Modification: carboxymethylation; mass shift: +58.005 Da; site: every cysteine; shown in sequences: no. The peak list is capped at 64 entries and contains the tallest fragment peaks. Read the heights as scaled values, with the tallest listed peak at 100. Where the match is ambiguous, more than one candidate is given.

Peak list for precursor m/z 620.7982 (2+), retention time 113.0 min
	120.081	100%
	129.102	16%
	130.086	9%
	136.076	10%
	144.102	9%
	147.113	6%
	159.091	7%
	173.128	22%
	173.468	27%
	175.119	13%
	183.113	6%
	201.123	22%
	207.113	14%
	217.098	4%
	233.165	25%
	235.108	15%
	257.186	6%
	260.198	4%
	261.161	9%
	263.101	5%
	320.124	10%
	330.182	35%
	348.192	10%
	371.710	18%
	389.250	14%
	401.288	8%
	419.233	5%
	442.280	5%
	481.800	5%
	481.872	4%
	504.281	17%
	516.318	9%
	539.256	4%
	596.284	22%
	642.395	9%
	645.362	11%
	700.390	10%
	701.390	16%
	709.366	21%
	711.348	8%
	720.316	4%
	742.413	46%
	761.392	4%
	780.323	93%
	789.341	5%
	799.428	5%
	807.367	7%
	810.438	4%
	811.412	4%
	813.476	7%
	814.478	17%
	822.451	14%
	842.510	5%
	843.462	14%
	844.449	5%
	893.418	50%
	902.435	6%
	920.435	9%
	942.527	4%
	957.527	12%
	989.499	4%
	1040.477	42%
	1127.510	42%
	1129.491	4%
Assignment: ISFLCDDLTR
Confidence: 0.99
Mods: only the fixed ones
Precursor mass error: +1.1 ppm
Explained intensity: 51%
Backbone bonds with an ion: 7 of 9
Protein: CUB domain-containing protein 1 (CDCP1, Q9H5V8)
Residues: 397-406
Stretches of unproven order: C5-D6, L8-T9
Peaks accounted for: 175.119 (y(1)); 389.250 (y(3)); 504.281 (y(4)); 780.323 (y(6)); 893.418 (y(7)); 1040.477 (y(8)); 1127.510 (y(9)); 201.123 (b(2)); 348.192 (b(3)); 183.113 (b(2)-H2O); 330.182 (b(3)-H2O); 173.128 (a(2)); 233.165 (internal-FL-CO); 261.161 (internal-FL); 120.081 (imm. F)
Probably co-isolated: FSIAILGSYNR, 2+, precursor 620.84. Ions: 235.108 (b(2)); 419.233 (b(4)); 539.256 (y(4)); 596.284 (y(5)); 709.366 (y(6)); 822.451 (y(7))

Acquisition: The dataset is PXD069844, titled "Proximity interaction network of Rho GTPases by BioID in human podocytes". Origin (species): Homo sapiens. Sample details: material: immortalized podocytes, streptavidin pulldown; treatment: BioID bait Rac1; genotype: nucleotide-free mutant. Digestion was done with trypsin. Note that the instrument was Orbitrap Fusion.